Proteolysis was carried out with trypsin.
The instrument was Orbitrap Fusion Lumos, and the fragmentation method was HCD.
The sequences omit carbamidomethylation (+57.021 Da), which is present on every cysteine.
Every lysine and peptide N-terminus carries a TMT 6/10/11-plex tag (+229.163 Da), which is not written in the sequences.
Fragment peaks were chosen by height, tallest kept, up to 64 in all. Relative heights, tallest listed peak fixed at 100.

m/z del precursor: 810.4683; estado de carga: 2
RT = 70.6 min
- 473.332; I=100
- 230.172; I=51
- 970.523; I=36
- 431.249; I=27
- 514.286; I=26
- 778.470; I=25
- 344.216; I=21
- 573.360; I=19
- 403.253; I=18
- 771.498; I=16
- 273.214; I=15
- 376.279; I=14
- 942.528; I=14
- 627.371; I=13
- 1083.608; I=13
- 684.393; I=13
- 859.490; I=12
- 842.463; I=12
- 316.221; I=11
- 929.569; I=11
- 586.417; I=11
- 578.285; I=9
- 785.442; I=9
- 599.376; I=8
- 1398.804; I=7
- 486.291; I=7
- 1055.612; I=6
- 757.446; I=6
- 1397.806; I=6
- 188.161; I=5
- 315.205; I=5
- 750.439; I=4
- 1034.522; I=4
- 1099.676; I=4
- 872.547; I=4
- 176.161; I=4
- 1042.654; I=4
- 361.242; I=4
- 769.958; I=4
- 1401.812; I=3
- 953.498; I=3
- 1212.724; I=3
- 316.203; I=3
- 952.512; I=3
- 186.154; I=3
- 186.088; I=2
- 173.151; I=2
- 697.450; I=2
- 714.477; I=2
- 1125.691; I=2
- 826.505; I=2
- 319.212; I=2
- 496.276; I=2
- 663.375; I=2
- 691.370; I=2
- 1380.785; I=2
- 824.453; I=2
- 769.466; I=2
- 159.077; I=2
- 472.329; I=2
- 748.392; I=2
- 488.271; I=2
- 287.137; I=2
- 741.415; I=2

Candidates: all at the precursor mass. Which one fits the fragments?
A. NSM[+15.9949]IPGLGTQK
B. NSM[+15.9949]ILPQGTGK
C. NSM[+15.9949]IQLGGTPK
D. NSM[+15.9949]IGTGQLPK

The answer is D.

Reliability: high, 99%
Fragment annotation:
* 376.28 = y1
* 473.33 = y2
* 586.42 = y3
* 714.48 = y4
* 771.50 = y5
* 872.55 = y6
* 929.57 = y7
* 1042.65 = y8
* 344.22 = b1
* 431.25 = b2
* 578.29 = b3
* 691.37 = b4
* 748.39 = b5
* 1034.52 = b8
* 697.45 = y4-NH3
* 1125.69 = y9-CH4SO
* 1212.72 = y10-CH4SO
* 514.29 = b3-CH4SO
* 627.37 = b4-CH4SO
* 684.39 = b5-CH4SO
* 785.44 = b6-CH4SO
* 842.46 = b7-CH4SO
* 970.52 = b8-CH4SO
* 1083.61 = b9-CH4SO
* 316.22 = a1
* 403.25 = a2
* 663.38 = a4
* 778.47 = precursor-CH4SO²⁺
* 159.08 = int(GT)
* 186.09 = int(GQ)
* 287.14 = int(TGQ)
* 230.17 = intact tag